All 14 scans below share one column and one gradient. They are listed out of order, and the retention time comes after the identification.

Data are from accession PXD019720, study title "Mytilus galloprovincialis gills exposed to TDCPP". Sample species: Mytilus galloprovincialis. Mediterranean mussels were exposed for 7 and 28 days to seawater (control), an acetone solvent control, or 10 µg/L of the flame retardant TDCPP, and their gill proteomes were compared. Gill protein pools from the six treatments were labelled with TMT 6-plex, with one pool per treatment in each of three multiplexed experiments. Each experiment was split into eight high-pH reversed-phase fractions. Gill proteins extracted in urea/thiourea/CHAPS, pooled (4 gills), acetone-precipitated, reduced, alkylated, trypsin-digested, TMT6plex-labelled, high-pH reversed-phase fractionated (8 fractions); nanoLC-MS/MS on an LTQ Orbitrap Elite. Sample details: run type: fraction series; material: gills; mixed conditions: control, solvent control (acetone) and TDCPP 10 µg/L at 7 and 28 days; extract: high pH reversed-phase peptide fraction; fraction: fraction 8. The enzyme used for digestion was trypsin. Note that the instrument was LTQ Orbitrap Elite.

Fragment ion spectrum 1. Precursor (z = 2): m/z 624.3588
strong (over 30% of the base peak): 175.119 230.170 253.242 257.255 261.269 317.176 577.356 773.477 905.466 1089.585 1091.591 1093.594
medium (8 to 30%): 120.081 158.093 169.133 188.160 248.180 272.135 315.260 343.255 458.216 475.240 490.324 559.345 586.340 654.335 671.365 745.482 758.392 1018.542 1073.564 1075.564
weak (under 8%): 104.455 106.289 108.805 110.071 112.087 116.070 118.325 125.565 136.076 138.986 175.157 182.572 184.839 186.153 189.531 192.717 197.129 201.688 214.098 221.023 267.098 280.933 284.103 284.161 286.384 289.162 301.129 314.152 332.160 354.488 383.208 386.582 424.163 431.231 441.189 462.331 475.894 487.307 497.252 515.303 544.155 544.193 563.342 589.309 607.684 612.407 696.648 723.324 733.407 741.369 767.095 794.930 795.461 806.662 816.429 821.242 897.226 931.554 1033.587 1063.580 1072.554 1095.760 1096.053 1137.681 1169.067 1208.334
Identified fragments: y(1)+ +R = 175.12; y(2)+ +N = 289.16; y(3)+ +W = 475.24; y(5)+ +PV = 671.37; y(6)+ +S = 758.39; y(7)+ +F = 905.47; b(1)+ +(+229.16)-I = 343.26; b(2)+ +F = 490.32; b(3)+ +S = 577.36; b(5)+ +PV = 773.48; y(1)-NH3+ = 158.09; y(2)-NH3+ = 272.14; y(3)-NH3+ = 458.22; y(5)-NH3+ = 654.34; y(6)-NH3+ = 741.37; b(3)-H2O+ = 559.35; a(1)+ = 315.26; a(2)+ = 462.33; a(5)+ = 745.48; int SPV = 284.16; int FSP-H2O = 314.15; int FSP = 332.16; int PVW = 383.21; int FSPV = 431.23; int PVWN = 497.25; imm(R-NH3) = 112.09; imm(F) = 120.08; cleaved tag = 230.17
Candidates:
  (+229.16)-IFSPVWNR [99%]
RT (min): 144.4

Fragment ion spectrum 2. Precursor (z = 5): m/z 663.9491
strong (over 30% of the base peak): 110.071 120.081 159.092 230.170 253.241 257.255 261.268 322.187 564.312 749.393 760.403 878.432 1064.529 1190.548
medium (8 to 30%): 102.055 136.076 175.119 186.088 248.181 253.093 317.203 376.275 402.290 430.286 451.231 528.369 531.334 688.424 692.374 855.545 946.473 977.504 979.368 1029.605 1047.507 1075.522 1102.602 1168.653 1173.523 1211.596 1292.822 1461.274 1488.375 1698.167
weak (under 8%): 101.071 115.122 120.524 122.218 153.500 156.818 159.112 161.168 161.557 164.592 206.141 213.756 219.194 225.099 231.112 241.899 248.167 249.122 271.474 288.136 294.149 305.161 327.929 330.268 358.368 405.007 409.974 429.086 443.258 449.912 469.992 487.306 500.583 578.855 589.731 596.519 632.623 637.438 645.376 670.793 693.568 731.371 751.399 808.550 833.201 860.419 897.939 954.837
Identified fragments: y(1)+ +R = 175.12; y(2)+ +F = 322.19; y(3)+ +E = 451.23; y(4)+ +L = 564.31; y(5)+ +Q = 692.37; y(6)+ +G = 749.39; y(7)+ +E = 878.43; y(8)+ +V = 977.50; y(9)+ +S = 1064.53; y(10)+ +F = 1211.60; b(1)+ +(+229.16)-S = 317.20; b(2)+ +L = 430.29; b(3)+ +T = 531.33; b(4)+ +N = 645.38; b(5)+ +D = 760.40; b(6)+ +W = 946.47; b(7)+ +E = 1075.52; b(8)+ +D = 1190.55; b(15)+++ = 751.40; y(2)-NH3+ = 305.16; y(6)-H2O+ = 731.37; y(7)-H2O+ = 860.42; y(9)-NH3+ = 1047.51; b(8)-NH3+ = 1173.52; a(2)+ = 402.29; int GQ = 186.09; int DH-CO = 225.10; int DH = 253.09; int AVK(+229.16) = 528.37; imm(Q) = 101.07; imm(E) = 102.06; imm(H) = 110.07; imm(F) = 120.08; imm(W) = 159.09; cleaved tag = 230.17
Candidates:
  (+229.16)-SLTNDWEDHLAVK(+229.16)HFSVEGQLEFR [99%]
RT (min): 153.4

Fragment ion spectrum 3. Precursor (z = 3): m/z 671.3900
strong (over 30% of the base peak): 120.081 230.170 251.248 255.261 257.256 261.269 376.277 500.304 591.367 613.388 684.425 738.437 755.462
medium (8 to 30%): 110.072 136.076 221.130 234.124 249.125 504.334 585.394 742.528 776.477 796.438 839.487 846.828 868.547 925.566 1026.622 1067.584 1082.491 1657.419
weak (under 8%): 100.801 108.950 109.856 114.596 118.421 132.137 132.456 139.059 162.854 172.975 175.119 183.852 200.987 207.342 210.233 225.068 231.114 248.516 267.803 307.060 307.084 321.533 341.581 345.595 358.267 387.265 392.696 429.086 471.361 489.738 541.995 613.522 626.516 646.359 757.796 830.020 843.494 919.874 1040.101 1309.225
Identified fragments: y(1)+ +K(+229.16) = 376.28; y(2)+ +Q = 504.33; y(3)+ +S = 591.37; y(4)+ +F = 738.44; y(5)+ +T = 839.49; b(3)+ +(+229.16)-GVN = 500.30; b(4)+ +I = 613.39; b(5)+ +A = 684.43; b(6)+ +A = 755.46; b(7)+ +L = 868.55; b(8)+ +G = 925.57; b(9)+ +T = 1026.62; a(2)+ = 358.27; a(4)+ = 585.39; int TF-CO = 221.13; int TF-H2O = 231.11; int TF = 249.13; imm(F) = 120.08; cleaved tag = 230.17
Candidates:
  (+229.16)-GVNIAALGTFTFSQK(+229.16) [99%]
RT (min): 182.1

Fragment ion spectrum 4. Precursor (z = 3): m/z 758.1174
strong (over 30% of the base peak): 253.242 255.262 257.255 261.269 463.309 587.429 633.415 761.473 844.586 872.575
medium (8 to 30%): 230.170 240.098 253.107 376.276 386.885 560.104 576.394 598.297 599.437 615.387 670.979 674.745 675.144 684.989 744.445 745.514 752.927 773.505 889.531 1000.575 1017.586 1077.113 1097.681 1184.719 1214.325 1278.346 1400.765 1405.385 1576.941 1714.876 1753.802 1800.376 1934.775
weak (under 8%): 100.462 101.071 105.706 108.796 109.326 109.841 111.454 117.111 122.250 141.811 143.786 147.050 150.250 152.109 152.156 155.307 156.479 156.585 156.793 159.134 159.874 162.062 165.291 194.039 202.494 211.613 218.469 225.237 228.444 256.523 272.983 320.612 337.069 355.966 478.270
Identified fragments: y(1)+ +K(+229.16) = 376.28; y(2)+ +S = 463.31; y(3)+ +L = 576.39; y(4)+ +G = 633.42; y(5)+ +Q = 761.47; y(6)+ +Q = 889.53; y(7)+ +Q = 1017.59; y(12)+ = 1400.77; b(1)+ +(+229.16)-K(+229.16) = 587.43; b(2)+ +W = 773.51; b(3)+ +V = 872.58; b(6)+ +PAG = 1097.68; b(7)+ +S = 1184.72; y(5)-NH3+ = 744.45; a(2)+ = 745.51; a(3)+ = 844.59; imm(Q) = 101.07; cleaved tag = 230.17
Candidates:
  (+229.16)-K(+229.16)WVPAGSAQQQGLSK(+229.16) [99%]
RT (min): 99.4

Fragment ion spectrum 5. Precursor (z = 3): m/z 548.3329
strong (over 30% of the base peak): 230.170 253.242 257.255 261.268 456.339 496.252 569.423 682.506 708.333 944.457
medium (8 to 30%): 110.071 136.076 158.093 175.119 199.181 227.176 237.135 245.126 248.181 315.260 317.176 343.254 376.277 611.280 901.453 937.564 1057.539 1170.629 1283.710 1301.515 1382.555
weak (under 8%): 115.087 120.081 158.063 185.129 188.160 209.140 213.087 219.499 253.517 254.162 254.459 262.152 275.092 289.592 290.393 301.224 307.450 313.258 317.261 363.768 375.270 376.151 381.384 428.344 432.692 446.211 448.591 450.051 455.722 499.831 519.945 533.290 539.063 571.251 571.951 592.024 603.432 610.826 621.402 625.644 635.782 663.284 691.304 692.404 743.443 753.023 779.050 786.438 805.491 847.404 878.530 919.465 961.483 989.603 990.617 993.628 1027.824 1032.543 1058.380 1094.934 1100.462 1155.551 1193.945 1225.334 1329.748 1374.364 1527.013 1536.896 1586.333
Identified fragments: y(1)+ +R = 175.12; y(2)+ +S = 262.15; y(4)+ +YA = 496.25; y(5)+ +D = 611.28; y(6)+ +P = 708.33; y(8)+ +PR = 961.48; b(1)+ +(+229.16)-I = 343.25; b(2)+ +I = 456.34; b(3)+ +L = 569.42; b(4)+ +I = 682.51; y(1)-NH3+ = 158.09; y(2)-NH3+ = 245.13; y(6)-NH3+ = 691.30; y(7)-NH3+ = 847.40; y(8)-NH3+ = 944.46; y(9)-NH3+ = 1057.54; y(10)-NH3+ = 1170.63; y(11)-NH3+ = 1283.71; a(1)+ = 315.26; a(2)+ = 428.34; int IL-CO = 199.18; int PD = 213.09; int IL = 227.18; int PR = 254.16; int PDY = 376.15; imm(Y) = 136.08; cleaved tag = 230.17
Candidates:
  (+229.16)-IILIPRPDYASR [99%]
RT (min): 127.9

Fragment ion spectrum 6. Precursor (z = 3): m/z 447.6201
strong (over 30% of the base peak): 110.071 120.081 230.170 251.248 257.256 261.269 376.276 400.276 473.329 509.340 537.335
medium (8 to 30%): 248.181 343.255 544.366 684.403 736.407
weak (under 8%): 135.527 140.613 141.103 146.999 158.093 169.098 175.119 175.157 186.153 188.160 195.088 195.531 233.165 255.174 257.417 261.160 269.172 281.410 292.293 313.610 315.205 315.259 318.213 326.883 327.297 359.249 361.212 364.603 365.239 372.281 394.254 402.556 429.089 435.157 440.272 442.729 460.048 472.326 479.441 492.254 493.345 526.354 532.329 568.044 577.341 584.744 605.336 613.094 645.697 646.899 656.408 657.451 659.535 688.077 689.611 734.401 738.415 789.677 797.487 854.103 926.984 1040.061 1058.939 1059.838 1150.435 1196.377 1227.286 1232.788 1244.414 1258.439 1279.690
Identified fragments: y(1)+ +K(+229.16) = 376.28; y(2)+ +P = 473.33; y(3)+ +A = 544.37; y(4)+ +L = 657.45; b(1)+ +(+229.16)-L = 343.26; b(2)+ +G = 400.28; b(3)+ +H = 537.34; b(3)++ = 269.17; b(4)+ +F = 684.40; b(5)+ +L = 797.49; y(1)-NH3+ = 359.25; y(3)-H2O+ = 526.35; a(1)+ = 315.26; a(2)+ = 372.28; a(3)+ = 509.34; a(4)+ = 656.41; int AP-CO = 141.10; int AP = 169.10; int GH = 195.09; int FL-CO = 233.17; int FL = 261.16; imm(H) = 110.07; imm(F) = 120.08; cleaved tag = 230.17
Candidates:
  (+229.16)-LGHFLAPK(+229.16) [99%]
RT (min): 104.3

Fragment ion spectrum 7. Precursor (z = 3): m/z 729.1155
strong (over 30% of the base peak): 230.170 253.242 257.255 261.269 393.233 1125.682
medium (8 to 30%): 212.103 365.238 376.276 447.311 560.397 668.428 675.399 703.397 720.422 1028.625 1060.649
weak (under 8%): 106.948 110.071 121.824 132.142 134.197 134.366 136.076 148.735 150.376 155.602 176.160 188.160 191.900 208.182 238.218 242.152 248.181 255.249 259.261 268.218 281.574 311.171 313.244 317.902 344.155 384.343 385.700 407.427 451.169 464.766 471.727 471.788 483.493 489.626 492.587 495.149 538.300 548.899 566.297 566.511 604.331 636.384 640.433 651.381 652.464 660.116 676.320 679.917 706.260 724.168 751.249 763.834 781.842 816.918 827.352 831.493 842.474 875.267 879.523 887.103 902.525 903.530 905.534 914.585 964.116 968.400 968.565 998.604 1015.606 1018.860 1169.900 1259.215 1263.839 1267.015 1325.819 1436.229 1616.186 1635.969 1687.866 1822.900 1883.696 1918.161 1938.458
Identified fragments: y(1)+ +K(+229.16) = 376.28; y(2)+ +A = 447.31; y(3)+ +L = 560.40; y(7)+ = 914.59; y(9)+ +GG = 1028.63; y(10)+ +P = 1125.68; b(1)+ +(+229.16)-Y = 393.23; b(3)+ +PN = 604.33; b(4)+ +V = 703.40; b(5)+ +K(+229.16) = 1060.65; b(8)++ +PGG = 636.38; b(14)++ = 905.53; a(1)+ = 365.24; a(4)+ = 675.40; int PGG = 212.10; int PNV = 311.17; int PNVK(+229.16) = 668.43; imm(Y) = 136.08; cleaved tag = 230.17
Candidates:
  (+229.16)-YPNVK(+229.16)PGGPSGLLAK(+229.16) [99%]
RT (min): 120.3

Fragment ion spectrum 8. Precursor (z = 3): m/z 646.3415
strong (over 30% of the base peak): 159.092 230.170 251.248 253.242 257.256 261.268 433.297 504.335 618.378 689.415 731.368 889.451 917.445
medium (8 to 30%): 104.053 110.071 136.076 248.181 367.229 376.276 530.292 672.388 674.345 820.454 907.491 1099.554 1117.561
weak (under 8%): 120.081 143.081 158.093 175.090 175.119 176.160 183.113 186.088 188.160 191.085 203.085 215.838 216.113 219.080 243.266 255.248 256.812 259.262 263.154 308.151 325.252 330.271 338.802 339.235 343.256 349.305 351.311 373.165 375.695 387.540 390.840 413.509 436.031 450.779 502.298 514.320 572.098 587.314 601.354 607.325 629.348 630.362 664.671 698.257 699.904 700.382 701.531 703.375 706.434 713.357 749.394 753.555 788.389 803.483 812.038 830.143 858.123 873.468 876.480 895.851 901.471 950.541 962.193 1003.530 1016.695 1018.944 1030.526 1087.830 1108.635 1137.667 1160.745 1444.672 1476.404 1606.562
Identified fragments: y(1)+ +K(+229.16) = 376.28; y(2)+ +G = 433.30; y(3)+ +A = 504.34; y(4)+ +N = 618.38; y(5)+ +A = 689.42; y(6)+ +M = 820.45; y(7)+ +S = 907.49; b(1)+ +(+229.16)-H = 367.23; b(2)+ +Y = 530.29; b(3)+ +G = 587.31; b(4)+ +S = 674.35; b(5)+ +G = 731.37; b(6)+ +W = 917.45; b(7)+ +L = 1030.53; b(8)+ +S = 1117.56; y(4)-NH3+ = 601.35; y(5)-NH3+ = 672.39; b(5)-H2O+ = 713.36; b(8)-H2O+ = 1099.55; a(1)+ = 339.24; a(2)+ = 502.30; a(5)+ = 703.38; a(6)+ = 889.45; int AN-CO = 158.09; int MA-CO = 175.09; int AN = 186.09; int SM-CO = 191.09; int MA = 203.09; int SM = 219.08; imm(M) = 104.05; imm(H) = 110.07; imm(Y) = 136.08; imm(W) = 159.09; cleaved tag = 230.17
Candidates:
  (+229.16)-HYGSGWLSMANAGK(+229.16) [99%]
RT (min): 116.4

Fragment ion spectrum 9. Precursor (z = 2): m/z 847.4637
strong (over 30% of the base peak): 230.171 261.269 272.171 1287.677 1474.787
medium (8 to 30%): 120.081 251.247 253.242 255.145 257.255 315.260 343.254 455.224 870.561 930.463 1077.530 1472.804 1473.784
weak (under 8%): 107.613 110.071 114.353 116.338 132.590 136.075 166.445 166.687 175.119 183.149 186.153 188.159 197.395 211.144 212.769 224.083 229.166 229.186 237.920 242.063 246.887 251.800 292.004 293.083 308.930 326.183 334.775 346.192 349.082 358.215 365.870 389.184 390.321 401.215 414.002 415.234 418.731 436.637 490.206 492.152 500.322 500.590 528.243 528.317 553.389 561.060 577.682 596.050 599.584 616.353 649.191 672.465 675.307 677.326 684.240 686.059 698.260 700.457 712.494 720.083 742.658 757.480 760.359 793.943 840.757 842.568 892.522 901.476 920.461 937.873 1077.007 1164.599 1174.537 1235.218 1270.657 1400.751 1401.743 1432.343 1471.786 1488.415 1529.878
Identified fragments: y(1)+ +R = 175.12; y(2)+ +P = 272.17; y(3)+ +E = 401.22; y(5)+ +FE = 677.33; b(1)+ +(+229.16)-L = 343.25; b(3)+ +PL = 553.39; b(4)+ +F = 700.46; b(5)+ +G = 757.48; b(6)+ +L = 870.56; y(2)-NH3+ = 255.15; y(6)-CH4SO+ = 760.36; y(8)-CH4SO+ = 930.46; y(9)-CH4SO+ = 1077.53; y(11)-CH4SO+ = 1287.68; a(1)+ = 315.26; a(4)+ = 672.47; a(6)+ = 842.57; imm(F) = 120.08; cleaved tag = 230.17
Candidates:
  (+229.16)-LPLFGLM(+15.99)FEEPR [99%]
RT (min): 200.1

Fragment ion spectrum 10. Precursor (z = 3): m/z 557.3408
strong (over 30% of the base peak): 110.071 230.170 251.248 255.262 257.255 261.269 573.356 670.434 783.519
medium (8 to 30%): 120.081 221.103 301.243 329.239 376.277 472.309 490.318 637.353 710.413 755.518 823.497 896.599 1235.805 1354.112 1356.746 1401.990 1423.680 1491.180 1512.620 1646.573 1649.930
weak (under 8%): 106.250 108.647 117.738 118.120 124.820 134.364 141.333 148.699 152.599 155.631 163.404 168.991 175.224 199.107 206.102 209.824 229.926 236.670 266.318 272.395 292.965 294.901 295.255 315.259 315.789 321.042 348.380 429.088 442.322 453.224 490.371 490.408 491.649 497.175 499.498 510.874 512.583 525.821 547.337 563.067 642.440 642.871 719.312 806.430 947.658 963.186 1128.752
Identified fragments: y(1)+ +K(+229.16) = 376.28; y(2)+ +N = 490.32; y(3)+ +M(+15.99) = 637.35; b(1)+ +(+229.16)-V = 329.24; b(2)+ +I = 442.32; b(4)+ +DL = 670.43; b(5)+ +L = 783.52; b(6)+ +L = 896.60; y(2)-H2O+ = 472.31; y(3)-CH4SO+ = 573.36; y(4)-CH4SO+ = 710.41; y(5)-CH4SO+ = 823.50; a(1)+ = 301.24; a(4)+ = 642.44; a(5)+ = 755.52; imm(H) = 110.07; cleaved tag = 230.17
Candidates:
  (+229.16)-VIDLLLHM(+15.99)NK(+229.16) [99%]
RT (min): 149.9

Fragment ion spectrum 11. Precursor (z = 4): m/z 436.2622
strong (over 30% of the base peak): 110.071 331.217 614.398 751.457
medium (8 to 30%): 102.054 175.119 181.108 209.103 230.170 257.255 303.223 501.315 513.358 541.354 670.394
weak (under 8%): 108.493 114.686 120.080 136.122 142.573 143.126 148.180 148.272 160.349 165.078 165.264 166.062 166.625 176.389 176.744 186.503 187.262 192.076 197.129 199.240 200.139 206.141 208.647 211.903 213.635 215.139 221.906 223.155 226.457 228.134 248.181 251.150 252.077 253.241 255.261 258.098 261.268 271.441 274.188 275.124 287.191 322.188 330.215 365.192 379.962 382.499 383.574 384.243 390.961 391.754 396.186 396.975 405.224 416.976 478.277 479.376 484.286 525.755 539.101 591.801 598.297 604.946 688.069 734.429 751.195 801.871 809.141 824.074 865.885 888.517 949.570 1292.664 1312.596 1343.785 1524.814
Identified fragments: y(1)+ +R = 175.12; y(2)+ +V = 274.19; y(4)+ +NL = 501.32; y(5)+ +L = 614.40; y(6)+ +H = 751.46; y(7)+ +H = 888.52; b(1)+ +(+229.16)-T = 331.22; b(3)+ +PL = 541.35; b(4)+ +E = 670.39; y(4)-NH3+ = 484.29; y(6)-NH3+ = 734.43; a(1)+ = 303.22; a(3)+ = 513.36; int AH-CO = 181.11; int LN-CO = 200.14; int AH = 209.10; int HL-CO = 223.16; int LN = 228.13; int HL = 251.15; int HH = 275.12; int LAH = 322.19; int HLN = 365.19; int HLNL = 478.28; imm(E) = 102.05; imm(H) = 110.07; cleaved tag = 230.17
Candidates:
  (+229.16)-TPLELAHHLNLVR [99%]
RT (min): 119.2

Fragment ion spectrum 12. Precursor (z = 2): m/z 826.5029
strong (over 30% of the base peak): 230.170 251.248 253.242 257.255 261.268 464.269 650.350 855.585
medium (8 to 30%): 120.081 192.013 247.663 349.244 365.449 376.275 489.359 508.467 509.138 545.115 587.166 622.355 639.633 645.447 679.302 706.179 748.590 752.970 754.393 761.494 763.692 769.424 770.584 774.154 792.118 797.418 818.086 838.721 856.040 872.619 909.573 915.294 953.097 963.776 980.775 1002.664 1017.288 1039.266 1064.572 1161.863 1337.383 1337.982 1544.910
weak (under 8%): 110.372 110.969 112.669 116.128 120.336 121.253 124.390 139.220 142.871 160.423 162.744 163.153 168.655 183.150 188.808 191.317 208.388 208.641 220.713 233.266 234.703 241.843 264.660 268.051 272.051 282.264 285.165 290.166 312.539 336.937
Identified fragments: y(1)+ +K(+229.16) = 376.28; y(2)+ +L = 489.36; y(4)+ +GV = 645.45; y(6)+ +PI = 855.59; b(2)+ +(+229.16)-FS = 464.27; b(3)+ +W = 650.35; b(4)+ +F = 797.42; b(7)+ +PIG = 1064.57; a(1)+ = 349.24; a(3)+ = 622.36; a(4)+ = 769.42; imm(F) = 120.08; cleaved tag = 230.17
Candidates:
  (+229.16)-FSWFPIGVLK(+229.16) [99%]
RT (min): 217.3

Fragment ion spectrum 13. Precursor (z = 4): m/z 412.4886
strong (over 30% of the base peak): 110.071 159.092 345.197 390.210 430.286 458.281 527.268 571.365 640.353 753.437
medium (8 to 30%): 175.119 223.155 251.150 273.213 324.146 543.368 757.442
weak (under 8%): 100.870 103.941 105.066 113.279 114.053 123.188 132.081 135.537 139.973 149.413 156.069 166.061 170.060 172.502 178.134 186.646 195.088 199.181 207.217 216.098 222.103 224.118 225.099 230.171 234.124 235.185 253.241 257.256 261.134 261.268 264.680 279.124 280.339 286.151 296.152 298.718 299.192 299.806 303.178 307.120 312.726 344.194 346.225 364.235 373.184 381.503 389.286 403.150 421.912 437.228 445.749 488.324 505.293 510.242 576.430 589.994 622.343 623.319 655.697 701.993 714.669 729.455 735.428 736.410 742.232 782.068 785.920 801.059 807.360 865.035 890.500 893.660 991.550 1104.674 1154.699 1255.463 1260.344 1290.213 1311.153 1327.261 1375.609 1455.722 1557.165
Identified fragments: y(1)+ +R = 175.12; y(2)+ +Q = 303.18; y(3)+ +S = 390.21; y(4)+ +H = 527.27; y(5)+ +I = 640.35; y(6)+ +L = 753.44; y(7)+ +H = 890.50; y(7)++ = 445.75; b(1)+ +(+229.16)-D = 345.20; b(2)+ +L = 458.28; b(3)+ +I = 571.37; b(4)+ +W = 757.44; y(2)-NH3+ = 286.15; y(3)-NH3+ = 373.18; y(4)-NH3+ = 510.24; y(5)-H2O+ = 622.34; y(6)-H2O+ = 735.43; y(6)-NH3+ = 736.41; a(2)+ = 430.29; a(3)+ = 543.37; int SQ = 216.10; int HL-CO = 223.16; int HS = 225.10; int HL = 251.15; int WH-CO = 296.15; int WH = 324.15; int HLI = 364.24; int IWH = 437.23; imm(H) = 110.07; imm(W) = 159.09; cleaved tag = 230.17
Candidates:
  (+229.16)-DLIWHLIHSQR [99%]
RT (min): 134.8

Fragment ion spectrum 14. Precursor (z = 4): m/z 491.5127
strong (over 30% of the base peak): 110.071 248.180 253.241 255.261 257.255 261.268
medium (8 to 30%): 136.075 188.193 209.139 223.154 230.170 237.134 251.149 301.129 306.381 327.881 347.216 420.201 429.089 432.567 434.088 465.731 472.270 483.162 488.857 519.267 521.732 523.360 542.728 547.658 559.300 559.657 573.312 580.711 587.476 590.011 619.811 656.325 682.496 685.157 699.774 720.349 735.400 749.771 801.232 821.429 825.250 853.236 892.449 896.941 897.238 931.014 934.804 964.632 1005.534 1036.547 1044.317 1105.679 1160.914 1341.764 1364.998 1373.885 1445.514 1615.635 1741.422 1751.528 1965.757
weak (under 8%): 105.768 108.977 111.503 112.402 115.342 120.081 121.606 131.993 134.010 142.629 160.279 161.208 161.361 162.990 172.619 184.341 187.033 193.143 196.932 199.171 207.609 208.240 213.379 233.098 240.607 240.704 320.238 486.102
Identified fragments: y(4)+ = 420.20; y(5)+ +V = 519.27; y(6)+ +H = 656.33; y(8)+ +HV = 892.45; y(9)+ +L = 1005.53; b(3)+ +(+229.16)-GGQ = 472.27; b(4)+ +S = 559.30; b(6)+ +VY = 821.43; imm(H) = 110.07; imm(Y) = 136.08; cleaved tag = 230.17
Candidates:
  (+229.16)-GGQSVYHLHVHVMGGR [99%]
RT (min): 62.1